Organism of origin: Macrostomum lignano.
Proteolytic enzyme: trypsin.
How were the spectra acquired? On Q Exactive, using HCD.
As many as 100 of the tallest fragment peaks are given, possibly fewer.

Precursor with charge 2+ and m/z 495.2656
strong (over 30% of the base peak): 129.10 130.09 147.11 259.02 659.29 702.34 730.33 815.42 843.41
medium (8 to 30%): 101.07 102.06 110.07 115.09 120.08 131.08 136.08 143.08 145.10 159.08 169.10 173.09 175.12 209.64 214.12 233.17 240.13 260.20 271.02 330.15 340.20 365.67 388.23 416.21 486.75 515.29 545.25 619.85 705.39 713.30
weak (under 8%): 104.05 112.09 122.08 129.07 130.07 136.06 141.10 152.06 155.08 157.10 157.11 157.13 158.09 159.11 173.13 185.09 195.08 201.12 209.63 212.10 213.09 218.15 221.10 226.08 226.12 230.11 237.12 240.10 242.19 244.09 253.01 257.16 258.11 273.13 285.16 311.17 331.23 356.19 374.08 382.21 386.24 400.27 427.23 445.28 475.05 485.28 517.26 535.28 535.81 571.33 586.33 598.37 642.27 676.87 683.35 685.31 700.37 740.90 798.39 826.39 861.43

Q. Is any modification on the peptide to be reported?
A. No, nothing to report.

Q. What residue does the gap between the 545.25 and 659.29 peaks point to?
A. Gap of 114.04 observed, consistent with residue mass 114.04 for asparagine (N).

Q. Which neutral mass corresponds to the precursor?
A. Subtract 1.00728 from the m/z and multiply the result by 2: 988.517 Da.

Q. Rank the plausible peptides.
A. RQMENALK [near certain]

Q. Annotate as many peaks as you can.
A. imm Q = 101.07, imm E = 102.06, imm M = 104.05, imm R-NH3 = 112.09, y1-H2O+ = 129.10, y1-NH3+ = 130.09, y1+ = 147.11, y2-H2O+ = 242.19, y2+ = 260.20, b4++ = 273.13, b5++ = 330.15, y3+ = 331.23, b6++ = 365.67, b3+ = 416.21, y4+ = 445.28, parent-NH3++ = 486.75, a4+ = 517.26, b4+ = 545.25, b5-NH3+ = 642.27, b5+ = 659.29, a6+ = 702.34, b6-NH3+ = 713.30, b6+ = 730.33, a7+ = 815.42, b7-NH3+ = 826.39, b7+ = 843.41